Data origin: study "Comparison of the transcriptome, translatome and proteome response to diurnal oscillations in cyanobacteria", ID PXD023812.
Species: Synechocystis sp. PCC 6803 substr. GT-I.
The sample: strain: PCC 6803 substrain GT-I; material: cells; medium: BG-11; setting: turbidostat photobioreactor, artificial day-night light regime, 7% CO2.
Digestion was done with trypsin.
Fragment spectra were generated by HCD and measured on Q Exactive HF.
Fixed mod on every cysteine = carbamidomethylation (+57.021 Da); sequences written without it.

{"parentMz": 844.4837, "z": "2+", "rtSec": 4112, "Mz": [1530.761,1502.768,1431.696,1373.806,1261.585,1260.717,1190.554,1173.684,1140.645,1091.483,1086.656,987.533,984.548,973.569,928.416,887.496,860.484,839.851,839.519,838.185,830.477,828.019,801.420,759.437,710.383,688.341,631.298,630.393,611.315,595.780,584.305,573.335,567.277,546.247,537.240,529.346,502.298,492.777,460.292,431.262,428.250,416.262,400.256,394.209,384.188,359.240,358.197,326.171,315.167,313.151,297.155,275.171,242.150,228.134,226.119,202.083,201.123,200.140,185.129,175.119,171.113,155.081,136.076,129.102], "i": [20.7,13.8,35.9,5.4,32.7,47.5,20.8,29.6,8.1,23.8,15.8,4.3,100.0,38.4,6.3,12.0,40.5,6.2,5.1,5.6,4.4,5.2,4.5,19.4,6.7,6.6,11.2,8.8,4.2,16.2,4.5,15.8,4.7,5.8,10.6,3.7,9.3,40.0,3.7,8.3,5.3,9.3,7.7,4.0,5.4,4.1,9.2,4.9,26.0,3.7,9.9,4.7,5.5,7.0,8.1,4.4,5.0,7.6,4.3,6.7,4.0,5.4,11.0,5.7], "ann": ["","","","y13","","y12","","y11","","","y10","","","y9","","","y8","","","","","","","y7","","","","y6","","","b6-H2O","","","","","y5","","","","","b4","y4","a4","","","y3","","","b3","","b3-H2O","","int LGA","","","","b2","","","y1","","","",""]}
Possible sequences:
- ISNLSSLLTETLGAIR (firm, 99%)
Modifications: none | Chemical formula: C73H130N20O25 | Intensity explained: 35% | Bond coverage: 13 of 15 | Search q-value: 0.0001 | Protein match: ABC transporter (sll1276, P73533) | Location: 152-167 | Organism: Synechocystis sp. | Precursor neutral mass: 1686.953 Da | Residues whose order the peaks leave open: I1-S2, A14-I15